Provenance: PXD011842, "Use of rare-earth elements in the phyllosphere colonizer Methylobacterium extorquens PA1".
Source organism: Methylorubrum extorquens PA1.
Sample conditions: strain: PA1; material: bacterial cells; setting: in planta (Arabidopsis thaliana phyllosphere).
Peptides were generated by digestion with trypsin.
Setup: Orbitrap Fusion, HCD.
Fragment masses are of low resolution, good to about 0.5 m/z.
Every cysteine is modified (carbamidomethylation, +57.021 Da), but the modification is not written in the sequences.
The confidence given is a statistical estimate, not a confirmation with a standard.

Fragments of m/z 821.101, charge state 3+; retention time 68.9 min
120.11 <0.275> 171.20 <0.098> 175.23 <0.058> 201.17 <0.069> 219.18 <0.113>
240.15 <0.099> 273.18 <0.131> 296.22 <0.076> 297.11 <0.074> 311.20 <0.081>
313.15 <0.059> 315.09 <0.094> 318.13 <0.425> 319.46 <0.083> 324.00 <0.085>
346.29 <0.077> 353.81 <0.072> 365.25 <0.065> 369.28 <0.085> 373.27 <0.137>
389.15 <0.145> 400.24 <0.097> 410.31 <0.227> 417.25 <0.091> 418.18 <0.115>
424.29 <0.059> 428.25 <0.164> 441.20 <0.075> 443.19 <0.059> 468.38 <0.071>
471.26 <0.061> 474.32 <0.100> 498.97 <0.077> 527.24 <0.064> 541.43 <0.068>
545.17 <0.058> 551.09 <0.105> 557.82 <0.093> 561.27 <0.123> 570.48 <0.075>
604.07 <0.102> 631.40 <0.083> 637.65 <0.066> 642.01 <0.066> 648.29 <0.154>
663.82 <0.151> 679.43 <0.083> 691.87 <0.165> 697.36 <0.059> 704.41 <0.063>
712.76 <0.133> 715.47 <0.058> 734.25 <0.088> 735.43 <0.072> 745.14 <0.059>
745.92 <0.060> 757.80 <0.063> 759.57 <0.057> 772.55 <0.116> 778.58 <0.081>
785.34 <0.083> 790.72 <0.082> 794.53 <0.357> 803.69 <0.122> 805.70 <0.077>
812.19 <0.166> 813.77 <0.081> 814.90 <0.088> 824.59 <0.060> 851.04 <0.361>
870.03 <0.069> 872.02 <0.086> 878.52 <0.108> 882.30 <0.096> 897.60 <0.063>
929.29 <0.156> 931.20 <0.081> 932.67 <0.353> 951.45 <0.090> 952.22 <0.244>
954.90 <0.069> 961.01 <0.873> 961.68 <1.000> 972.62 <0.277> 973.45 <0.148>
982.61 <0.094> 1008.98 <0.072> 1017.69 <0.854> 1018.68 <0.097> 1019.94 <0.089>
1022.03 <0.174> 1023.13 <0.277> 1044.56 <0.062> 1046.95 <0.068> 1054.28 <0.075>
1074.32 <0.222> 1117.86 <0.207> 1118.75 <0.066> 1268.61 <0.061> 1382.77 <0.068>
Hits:
#1 GAVSLIGYLYEGHTVADRGEVVR: 99%
Modified residues: none; Formula: C109H173N31O34; Monoisotopic mass: 2460.2761 Da; Matched intensity: 34%; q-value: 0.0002; Neutral mass: 2460.281 Da; Stretches of unproven order: G1-A2, E11-D17, R18-E20
Peak assignments: y1 175.23, y3 373.27, y6 715.47, y13^2 712.76, y14^2 794.53, y15^2 851.04, y16^2 932.67, y17^2 961.01, y18^2 1017.69, y19^2 1074.32, y20^2 1117.86, y21^3 778.58, b4 315.09, b5 428.25, b6 541.43, y9-H2O 982.61, b5-H2O 410.31, a5 400.24, b18^2 or y17-H2O^2 952.22